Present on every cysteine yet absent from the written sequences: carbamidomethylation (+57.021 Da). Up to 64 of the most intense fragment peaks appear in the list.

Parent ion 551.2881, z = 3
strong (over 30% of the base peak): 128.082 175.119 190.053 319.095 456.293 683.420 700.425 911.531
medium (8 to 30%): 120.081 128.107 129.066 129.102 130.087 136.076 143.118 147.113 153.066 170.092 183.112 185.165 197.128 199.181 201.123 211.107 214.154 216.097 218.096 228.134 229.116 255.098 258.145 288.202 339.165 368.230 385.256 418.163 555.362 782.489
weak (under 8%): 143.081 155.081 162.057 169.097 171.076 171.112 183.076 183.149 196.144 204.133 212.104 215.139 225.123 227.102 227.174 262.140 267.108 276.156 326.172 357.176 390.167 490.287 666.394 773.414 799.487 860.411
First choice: NMQNVEHVPLTLEK
Chance of being right: 90%
Chemical formula: C71H118N20O23S | Neutral mass: 1650.842 Da | Order taken from the database: N1-H7, P9-L10, T11-L12
Peak identities:
- y1, 147.113
- y2, 276.156
- y4, 490.287
- y6, 700.425
- y7, 799.487
- y1-H2O, 129.102
- y1-NH3, 130.087
- y2-H2O, 258.145
- a2, 218.096

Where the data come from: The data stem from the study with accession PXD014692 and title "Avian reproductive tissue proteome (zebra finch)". This sample is of Taeniopygia guttata origin. Gonads dounced in RIPA buffer, 150 µg protein run on NuPAGE gel, 4 molecular-weight fractions per sample, in-gel trypsin digestion, StageTip desalting; EASY-nLC 1200 C18 215-min gradient, Q Exactive HF Top20 DDA, MaxQuant LFQ. Sample conditions: run type: fraction series; extract: RIPA buffer protein extract, SDS-PAGE in-gel tryptic digest. Enzyme: trypsin. The technique used to fragment the peptides was HCD.